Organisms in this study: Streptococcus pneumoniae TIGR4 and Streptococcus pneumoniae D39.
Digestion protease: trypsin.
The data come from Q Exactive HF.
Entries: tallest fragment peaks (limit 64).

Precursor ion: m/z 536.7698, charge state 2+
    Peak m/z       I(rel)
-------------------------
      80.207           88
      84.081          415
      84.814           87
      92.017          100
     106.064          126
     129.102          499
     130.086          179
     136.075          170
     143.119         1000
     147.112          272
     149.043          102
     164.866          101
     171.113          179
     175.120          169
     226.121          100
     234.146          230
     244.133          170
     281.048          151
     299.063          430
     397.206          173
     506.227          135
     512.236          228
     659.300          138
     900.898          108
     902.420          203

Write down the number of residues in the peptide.
9 amino acid residues.

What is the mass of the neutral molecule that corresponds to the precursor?
1071.525 Da. Working: subtract the proton mass 1.00728 from the m/z, then multiply by 2.

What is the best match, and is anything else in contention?
AVDKFDYSK, 0.99

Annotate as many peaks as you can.
y1 (147.112); y2 (234.146); y3 (397.206); y4 (512.236); y5 (659.300); y7 (902.420); b2 (171.113); y1-H2O (129.102); y1-NH3 (130.086); a2 (143.119); imm. K-NH3 (84.081); imm. Y (136.075)